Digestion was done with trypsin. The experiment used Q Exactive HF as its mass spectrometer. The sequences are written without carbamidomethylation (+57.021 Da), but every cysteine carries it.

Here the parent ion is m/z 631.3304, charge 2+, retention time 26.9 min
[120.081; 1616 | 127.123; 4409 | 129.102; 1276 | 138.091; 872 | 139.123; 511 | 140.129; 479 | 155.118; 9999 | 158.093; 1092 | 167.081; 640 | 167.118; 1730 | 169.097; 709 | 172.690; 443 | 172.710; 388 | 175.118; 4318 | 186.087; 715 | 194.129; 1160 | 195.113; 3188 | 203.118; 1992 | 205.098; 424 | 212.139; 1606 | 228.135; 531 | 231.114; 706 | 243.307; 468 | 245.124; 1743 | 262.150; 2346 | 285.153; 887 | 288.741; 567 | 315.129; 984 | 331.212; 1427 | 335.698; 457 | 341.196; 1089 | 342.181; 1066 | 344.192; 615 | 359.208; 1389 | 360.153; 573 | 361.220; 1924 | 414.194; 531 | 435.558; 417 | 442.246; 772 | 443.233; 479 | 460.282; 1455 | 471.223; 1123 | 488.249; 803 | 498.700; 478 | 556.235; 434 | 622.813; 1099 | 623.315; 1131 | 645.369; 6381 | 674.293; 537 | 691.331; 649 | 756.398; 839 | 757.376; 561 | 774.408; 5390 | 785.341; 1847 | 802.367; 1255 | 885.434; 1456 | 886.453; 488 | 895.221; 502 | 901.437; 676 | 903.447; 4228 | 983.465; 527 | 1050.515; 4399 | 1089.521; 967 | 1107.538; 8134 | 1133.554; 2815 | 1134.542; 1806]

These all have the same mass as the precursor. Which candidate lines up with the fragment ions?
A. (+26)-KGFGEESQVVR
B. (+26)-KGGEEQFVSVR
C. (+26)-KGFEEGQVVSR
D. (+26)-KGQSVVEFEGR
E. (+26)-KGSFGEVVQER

Choose C, (+26)-KGFEEGQVVSR. How many b and y ions does each candidate match? 7 for A, 9 for B, 15 for C, 5 for D and 5 for E.

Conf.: 90%
Matched peaks:
  175.118 y1
  262.150 y2
  361.220 y3
  460.282 y4
  645.369 y6
  774.408 y7
  903.447 y8
  1050.515 y9
  1107.538 y10
  155.118 b1
  212.139 b2
  359.208 b3
  488.249 b4
  802.367 b7
  901.437 b8
  158.093 y1-NH3
  245.124 y2-NH3
  344.192 y3-NH3
  756.398 y7-H2O
  757.376 y7-NH3
  885.434 y8-H2O
  1089.521 y10-H2O
  194.129 b2-H2O
  195.113 b2-NH3
  341.196 b3-H2O
  342.181 b3-NH3
  471.223 b4-NH3
  785.341 b7-NH3
  127.123 a1
  331.212 a3
  622.813 prec-NH3²⁺
  186.087 int GQ
  205.098 int GF
  228.135 int QV
  285.153 int GQV
  315.129 int EGQ
  414.194 int EGQV
  120.081 imm. F
  623.315 prec-NH3²⁺+i